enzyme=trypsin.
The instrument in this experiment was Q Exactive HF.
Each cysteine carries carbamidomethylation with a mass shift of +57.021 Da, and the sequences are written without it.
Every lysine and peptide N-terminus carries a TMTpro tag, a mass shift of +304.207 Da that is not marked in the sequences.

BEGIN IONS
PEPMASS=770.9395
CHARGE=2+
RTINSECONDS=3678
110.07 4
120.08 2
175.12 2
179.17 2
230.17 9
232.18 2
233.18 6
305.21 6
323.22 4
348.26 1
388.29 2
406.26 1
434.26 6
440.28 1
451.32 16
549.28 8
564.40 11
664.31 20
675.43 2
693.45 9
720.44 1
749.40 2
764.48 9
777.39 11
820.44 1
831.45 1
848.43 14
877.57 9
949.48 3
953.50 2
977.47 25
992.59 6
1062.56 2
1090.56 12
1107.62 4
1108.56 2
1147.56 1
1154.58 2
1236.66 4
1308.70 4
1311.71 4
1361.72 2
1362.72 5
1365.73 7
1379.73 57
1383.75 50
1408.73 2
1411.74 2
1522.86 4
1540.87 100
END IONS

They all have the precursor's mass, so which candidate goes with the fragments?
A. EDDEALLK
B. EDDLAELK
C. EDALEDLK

Best fit: B
Matched b and y ions: 10 for A, 14 for B and 8 for C.

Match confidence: firm
Peak annotations: 305.21: cleaved tag, 406.26: a1, 434.26: b1, 451.32: y1, 549.28: b2, 564.40: y2, 664.31: b3, 675.43: y3-H2O, 693.45: y3, 749.40: a4, 764.48: y4, 777.39: b4, 820.44: a5, 848.43: b5, 877.57: y5, 949.48: a6, 977.47: b6, 992.59: y6, 1062.56: a7, 1090.56: b7, 1107.62: y7, 1540.87: precursor